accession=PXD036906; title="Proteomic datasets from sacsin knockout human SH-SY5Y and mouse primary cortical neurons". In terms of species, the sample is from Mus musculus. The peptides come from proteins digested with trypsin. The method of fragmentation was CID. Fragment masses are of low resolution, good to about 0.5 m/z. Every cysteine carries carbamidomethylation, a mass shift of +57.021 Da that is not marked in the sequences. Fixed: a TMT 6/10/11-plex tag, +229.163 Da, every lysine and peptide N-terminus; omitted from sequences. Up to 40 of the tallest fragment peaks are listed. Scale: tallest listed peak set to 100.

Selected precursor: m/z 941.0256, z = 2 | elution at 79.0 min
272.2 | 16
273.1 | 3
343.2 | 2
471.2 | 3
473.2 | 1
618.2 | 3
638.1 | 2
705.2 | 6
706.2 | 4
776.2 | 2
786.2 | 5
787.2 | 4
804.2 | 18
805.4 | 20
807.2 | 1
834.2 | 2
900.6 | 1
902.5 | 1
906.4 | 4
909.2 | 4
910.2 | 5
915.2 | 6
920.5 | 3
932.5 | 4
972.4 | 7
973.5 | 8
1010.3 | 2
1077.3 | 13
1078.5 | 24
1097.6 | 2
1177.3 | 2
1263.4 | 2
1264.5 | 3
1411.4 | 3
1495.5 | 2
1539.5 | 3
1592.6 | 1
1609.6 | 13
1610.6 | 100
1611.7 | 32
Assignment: IQFSVPAPPSQLDPR (very high, 99%)
Modifications: only the fixed ones; Formula: C83[13C]4H138N21[15N]O24; Precursor mass error: +0.4 ppm; Matched intensity: 26%; Bond coverage: 6 of 14; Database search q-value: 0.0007; From protein: Protein phosphatase 1 regulatory subunit 1B (Ppp1r1b, Q60829); Protein positions: 9-23; Organism: Mus musculus
Ions assigned: 804.2 b5 | 272.2 y2 | 1609.6 b13 | 1077.3 y10 | 972.4 b7 | 705.2 b4 | 786.2 b5-H2O | 909.2 y8 | 471.2 b2 | 618.2 b3 | 1592.6 b13-NH3